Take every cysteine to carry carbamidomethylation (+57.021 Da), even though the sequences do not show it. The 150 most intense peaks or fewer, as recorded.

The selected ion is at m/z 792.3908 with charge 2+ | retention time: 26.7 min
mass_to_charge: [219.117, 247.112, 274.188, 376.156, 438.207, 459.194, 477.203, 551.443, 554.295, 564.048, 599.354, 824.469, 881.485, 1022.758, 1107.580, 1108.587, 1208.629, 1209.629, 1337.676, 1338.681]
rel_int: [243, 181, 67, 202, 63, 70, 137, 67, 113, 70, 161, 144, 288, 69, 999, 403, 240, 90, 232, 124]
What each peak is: 274.19 y2 | 599.35 y5 | 824.47 y7 | 881.49 y8 | 1107.58 y10 | 554.30 y10^2+ | 1208.63 y11 | 1337.68 y12 | 247.11 b2 | 376.16 b3 | 477.20 b4 | 459.19 b4-H2O | 219.12 a2 | 1108.59 y10 M+1 | 1209.63 y11 M+1 | 1338.68 y12 M+1
Possible identities:
  M(+15.99)VETPEGPQPVEVR, probability 99%
Elemental formula: C67H110N18O24S
Calculated monoisotopic mass: 1582.7661 Da
Backbone bonds with an ion: 7 of 13
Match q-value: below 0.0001
Protein match: Uncharacterized protein (FEAC_01460, A0A0D8FYK0)
Position in protein: 41-54
Cleavage: one end was not made by the enzyme

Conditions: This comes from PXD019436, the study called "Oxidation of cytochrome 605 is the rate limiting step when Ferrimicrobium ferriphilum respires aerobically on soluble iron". The biological source of the sample is Ferrimicrobium acidiphilum DSM 19497. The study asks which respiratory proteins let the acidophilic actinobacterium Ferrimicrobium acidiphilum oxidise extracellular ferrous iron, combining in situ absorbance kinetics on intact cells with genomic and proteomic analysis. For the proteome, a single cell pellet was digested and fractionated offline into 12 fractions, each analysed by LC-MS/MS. Enzyme used for proteolysis: trypsin. Instrument: Orbitrap Fusion (fragmentation by HCD).